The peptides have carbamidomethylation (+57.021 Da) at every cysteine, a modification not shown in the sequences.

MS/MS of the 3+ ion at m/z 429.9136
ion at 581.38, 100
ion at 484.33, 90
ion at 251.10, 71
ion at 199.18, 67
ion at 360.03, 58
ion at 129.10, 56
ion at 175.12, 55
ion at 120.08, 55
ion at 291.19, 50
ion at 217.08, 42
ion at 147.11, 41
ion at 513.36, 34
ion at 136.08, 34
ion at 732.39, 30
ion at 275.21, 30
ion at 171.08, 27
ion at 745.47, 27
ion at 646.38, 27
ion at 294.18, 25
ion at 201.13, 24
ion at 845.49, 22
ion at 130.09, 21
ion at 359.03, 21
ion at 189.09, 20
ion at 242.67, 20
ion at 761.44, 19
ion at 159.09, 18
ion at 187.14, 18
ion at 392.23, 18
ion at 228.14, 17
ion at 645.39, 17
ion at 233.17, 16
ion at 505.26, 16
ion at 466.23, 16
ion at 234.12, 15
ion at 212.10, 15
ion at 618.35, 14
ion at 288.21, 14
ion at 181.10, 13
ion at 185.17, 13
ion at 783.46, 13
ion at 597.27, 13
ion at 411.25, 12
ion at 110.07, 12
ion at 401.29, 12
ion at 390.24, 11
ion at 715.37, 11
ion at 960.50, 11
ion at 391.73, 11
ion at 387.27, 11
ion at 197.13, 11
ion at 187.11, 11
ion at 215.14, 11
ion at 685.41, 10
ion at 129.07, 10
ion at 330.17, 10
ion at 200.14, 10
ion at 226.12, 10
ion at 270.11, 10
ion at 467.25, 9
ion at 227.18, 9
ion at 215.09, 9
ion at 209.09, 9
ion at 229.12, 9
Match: LITDLNLN[+0.9840]DKK
Confidence: very high
Competing matches: none found
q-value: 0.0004
What each peak is:
ion	m/z
y1 +K	147.11
y2 +K	275.21
y3 +D	390.24
y4 +N[+0.9840]	505.26
y5 +L	618.35
y6 +N	732.39
y7 +L	845.49
y8 +D	960.50
b2 +LI	227.18
b7	783.46
y1-H2O	129.10
y1-NH3	130.09
y3-NH3²⁺	187.11
y6-NH3	715.37
a2	199.18

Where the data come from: The enzyme used for digestion was trypsin. Acquired on Orbitrap Fusion Lumos with HCD.